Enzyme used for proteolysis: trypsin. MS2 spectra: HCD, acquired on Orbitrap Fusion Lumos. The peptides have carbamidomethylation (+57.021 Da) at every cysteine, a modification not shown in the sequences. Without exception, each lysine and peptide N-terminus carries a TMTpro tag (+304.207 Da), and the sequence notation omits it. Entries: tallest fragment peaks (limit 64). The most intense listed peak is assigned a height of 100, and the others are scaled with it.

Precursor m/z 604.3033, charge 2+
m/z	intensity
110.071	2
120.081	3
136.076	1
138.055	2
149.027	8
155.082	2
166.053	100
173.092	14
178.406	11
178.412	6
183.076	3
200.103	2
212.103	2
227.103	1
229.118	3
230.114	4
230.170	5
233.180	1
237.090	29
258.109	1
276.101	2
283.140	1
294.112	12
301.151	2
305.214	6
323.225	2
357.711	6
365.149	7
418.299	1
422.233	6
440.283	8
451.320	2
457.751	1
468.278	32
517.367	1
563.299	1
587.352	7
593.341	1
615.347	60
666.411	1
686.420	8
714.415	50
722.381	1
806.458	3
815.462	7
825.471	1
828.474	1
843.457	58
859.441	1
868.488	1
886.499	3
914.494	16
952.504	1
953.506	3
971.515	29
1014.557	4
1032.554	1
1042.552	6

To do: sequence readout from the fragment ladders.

The precursor sits at m/z 604.3033 with charge 2+, so the neutral mass is 1206.592 Da.

Beginning at water plus a proton (19.018), read the y ions from the C-terminus:
y1 166.053: +147.035 = M(+15.99)
y2 237.090: +71.037 = A
y3 294.112: +57.022 = G
y4 365.149: +71.037 = A
Spacing between the final y ion and MH+: 842.45 = a stretch that the mass alone does not identify

Here is the b series, read from the N-terminus and starting from a proton (1.007):
b1 468.278: +467.271 = Y with the terminal +304.21
b2 615.347: +147.069 = F
b3 714.415: +99.068 = V
b4 843.457: +129.042 = E
b5 914.494: +71.037 = A
b6 971.515: +57.021 = G
b7 1042.552: +71.037 = A
Step from the final b ion to the whole peptide (MH+ - H2O): 147.04 = M(+15.99)

The match is the peptide YFVEAGAM[+15.9949]. Its calculated mass is 1206.592 Da.

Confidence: high
Interpreted peaks: {"120.081": "Imm-F", "136.076": "Imm-Y", "166.053": "y1", "173.092": "y2-CH4SO", "200.103": "AGA internal", "229.118": "VE internal", "230.114": "y3-CH4SO", "237.090": "y2", "258.109": "EAG internal", "276.101": "y3-H2O", "294.112": "y3", "301.151": "y4-CH4SO", "305.214": "cleaved tag", "365.149": "y4", "440.283": "a1", "468.278": "b1", "587.352": "a2", "615.347": "b2", "686.420": "a3", "714.415": "b3", "815.462": "a4", "843.457": "b4", "886.499": "a5", "914.494": "b5", "953.506": "b6-H2O", "971.515": "b6", "1014.557": "a7", "1042.552": "b7"}